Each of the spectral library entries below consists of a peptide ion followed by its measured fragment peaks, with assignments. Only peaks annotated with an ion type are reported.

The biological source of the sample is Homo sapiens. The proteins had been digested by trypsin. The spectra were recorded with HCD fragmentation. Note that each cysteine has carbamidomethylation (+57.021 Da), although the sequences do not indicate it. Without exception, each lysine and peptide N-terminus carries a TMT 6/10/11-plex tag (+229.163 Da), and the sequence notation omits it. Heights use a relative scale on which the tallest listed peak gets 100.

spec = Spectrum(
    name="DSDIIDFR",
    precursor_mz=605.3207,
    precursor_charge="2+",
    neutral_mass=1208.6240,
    masses=np.array([112.09,120.08,158.09,175.12,201.12,229.12,230.17,235.11,263.10,304.18,305.16,316.15,322.19,345.20,404.24,420.19,432.23,529.25,547.26,632.35,660.34,663.38,745.43,773.42,865.44,888.45]),
    heights=np.array([3.2,19.2,9.3,23.2,1.7,2.1,11.2,4.6,1.8,1.2,11.5,1.2,100.0,8.6,1.7,2.1,2.8,1.4,51.0,3.2,20.8,8.1,2.0,7.6,7.8,35.7]),
    label=["Imm-R-NH3","Imm-F","y1-NH3","y1","internal-DI-CO","internal-DI","intact tag","internal-DF-CO","internal-DF","y2-H2O","y2-NH3","internal-SDI","y2","b1","a2","y3-NH3","b2","b3-H2O","b3","a4","b4","y5","a5","b5","y7","b6"]
)
P(correct): 0.99

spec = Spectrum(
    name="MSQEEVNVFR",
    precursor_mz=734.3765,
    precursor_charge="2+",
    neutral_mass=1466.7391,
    masses=np.array([112.09,120.08,158.09,175.12,186.12,214.12,216.10,230.17,305.16,322.19,333.22,361.21,404.23,421.25,448.24,474.18,518.27,535.30,548.30,576.30,634.37,677.35,705.34,725.37,725.86,763.41,806.39,834.39,892.45,905.45,933.46,1019.50,1020.51,1047.50,1107.54,1146.57]),
    heights=np.array([9.2,22.6,12.4,57.6,5.7,9.0,4.1,100.0,18.0,9.2,16.1,18.9,4.0,6.0,8.1,5.5,8.8,5.3,4.1,16.1,17.5,5.2,29.8,6.5,5.5,16.6,10.5,53.5,9.0,5.3,23.0,6.5,7.4,40.5,35.3,9.7]),
    label=["Imm-R-NH3","Imm-F","y1-NH3","y1","internal-VN-CO","internal-VN","internal-SQ","intact tag","y2-NH3","y2","a1","b1","y3-NH3","y3","b2","internal-SQEE","y4-NH3","y4","a3","b3","y5","a4","b4","p-H2O++","p-NH3++","y6","a5","b5","y7","a6","b6","a7","y8","b7","y9","b8"]
)
P(correct): 0.99

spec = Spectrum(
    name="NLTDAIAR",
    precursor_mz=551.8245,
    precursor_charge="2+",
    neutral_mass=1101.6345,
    masses=np.array([112.09,157.11,157.13,158.09,175.12,185.13,217.08,229.13,230.17,246.16,288.12,316.22,330.17,342.21,344.21,359.24,401.20,413.25,429.30,430.28,457.30,528.28,542.82,543.31,545.31,558.35,646.35,655.36,656.34,673.37,716.41,744.41,759.44,829.50,857.49]),
    heights=np.array([8.3,2.9,5.0,20.4,78.1,6.0,2.5,22.2,32.8,9.4,4.9,8.4,2.2,3.8,26.5,3.6,6.1,2.3,9.0,72.7,16.4,2.6,2.9,7.0,6.5,8.9,9.6,2.7,4.9,100.0,6.5,75.4,13.7,5.6,18.8]),
    label=["Imm-R-NH3","y1-H2O","internal-AI-CO","y1-NH3","y1","internal-AI","internal-TD","y2-NH3","intact tag","y2","internal-TDA","a1","internal-LTD","y3-NH3","b1","y3","internal-LTDA","y4-NH3","a2","y4","b2","y5-NH3","p-H2O++","p-NH3++","y5","b3","y6","b4-H2O","b4-NH3","b4","a5","b5","y7","a6","b6"]
)
P(correct): 0.99

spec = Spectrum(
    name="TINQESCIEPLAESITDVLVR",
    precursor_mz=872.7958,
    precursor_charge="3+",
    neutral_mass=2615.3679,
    masses=np.array([133.04,175.12,230.17,274.19,282.18,331.22,444.30,486.34,558.35,601.37,686.40,702.42,884.47,902.48,902.53,1031.57,1032.58,1034.52,1062.51,1102.61,1103.61,1175.59,1176.59,1215.70,1216.69,1304.63,1305.64,1312.75,1313.75]),
    heights=np.array([43.3,82.9,43.7,14.5,28.2,24.9,34.6,59.7,53.5,16.1,57.7,28.3,17.3,22.3,25.0,31.3,36.2,26.1,58.4,44.6,57.5,15.3,19.5,18.5,23.0,24.3,35.8,64.6,100.0]),
    label=["Imm-C(cam)","y1","intact tag","y2","internal-PLA","b1","b2","y4","b3","y5","b4","y6","b6-H2O","b6","y8","y9","y9 M+1","a7","b7","y10","y10 M+1","b8","b8 M+1","y11","y11 M+1","b9","b9 M+1","y12","y12 M+1"]
)
P(correct): 0.99

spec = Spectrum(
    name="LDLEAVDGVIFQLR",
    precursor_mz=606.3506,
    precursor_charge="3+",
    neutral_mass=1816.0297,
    masses=np.array([120.08,143.12,158.09,171.11,175.12,215.10,230.17,270.18,271.18,272.12,276.13,288.20,389.22,399.23,416.26,458.28,543.37,563.33,571.37,672.41,676.41,700.41,743.45,771.44,775.48,832.50,870.51,947.53,985.54,1042.57]),
    heights=np.array([31.1,8.9,8.2,6.7,30.6,9.7,18.0,3.1,7.3,17.2,15.5,8.6,6.5,4.4,13.7,54.9,8.1,52.9,40.3,10.1,45.6,100.0,7.6,77.9,8.1,29.1,7.8,24.1,5.9,14.2]),
    label=["Imm-F","internal-AV-CO","y1-NH3","internal-AV","y1","internal-VD","intact tag","internal-GVI","y2-NH3","internal-VDG","internal-FQ","y2","internal-IFQ","y3-NH3","y3","b2","a3","y4","b3","a4","y5","b4","a5","b5","y6","y7","b6","y8","b7","b8"]
)
P(correct): 0.99